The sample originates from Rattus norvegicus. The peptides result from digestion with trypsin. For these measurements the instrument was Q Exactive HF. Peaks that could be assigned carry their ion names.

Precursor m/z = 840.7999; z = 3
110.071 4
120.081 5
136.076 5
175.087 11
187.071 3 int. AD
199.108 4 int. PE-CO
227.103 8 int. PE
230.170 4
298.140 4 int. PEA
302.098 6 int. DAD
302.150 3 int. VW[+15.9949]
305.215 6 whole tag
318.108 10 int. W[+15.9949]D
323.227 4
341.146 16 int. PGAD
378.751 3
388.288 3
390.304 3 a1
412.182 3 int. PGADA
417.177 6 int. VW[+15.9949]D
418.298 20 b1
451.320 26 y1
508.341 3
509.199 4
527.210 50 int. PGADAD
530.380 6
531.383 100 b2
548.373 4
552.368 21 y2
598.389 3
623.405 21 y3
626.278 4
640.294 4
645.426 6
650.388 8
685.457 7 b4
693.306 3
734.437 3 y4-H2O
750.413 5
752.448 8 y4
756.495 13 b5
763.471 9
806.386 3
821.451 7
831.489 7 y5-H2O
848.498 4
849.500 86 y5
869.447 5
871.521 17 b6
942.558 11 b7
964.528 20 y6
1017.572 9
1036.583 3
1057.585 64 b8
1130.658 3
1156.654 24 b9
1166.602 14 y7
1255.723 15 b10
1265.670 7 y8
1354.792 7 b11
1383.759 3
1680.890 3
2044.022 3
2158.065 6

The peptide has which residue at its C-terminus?
Lysine, K.

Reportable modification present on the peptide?
Yes, specifically a TMTpro tag on the N-terminus, oxidation on W12 and a TMTpro tag on K18.

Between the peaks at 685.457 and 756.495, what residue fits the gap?
The gap is 71.038, which matches alanine (A), residue mass 71.037.

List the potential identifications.
[+304.2071]-IIPGADADVVVW[+15.9949]DPEATK[+304.2071] (high)

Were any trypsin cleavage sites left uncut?
Missed sites: 0.

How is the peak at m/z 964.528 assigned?
At m/z 964.528: y6, corresponding to the last 6 residues (DPEATK), charge 1+.

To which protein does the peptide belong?
Dihydropyrimidinase-related protein 5 (Dpysl5, Q9JHU0), residues 394 to 411.

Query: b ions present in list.
b1, b2, b4, b5, b6, b7, b8, b9, b10 and b11.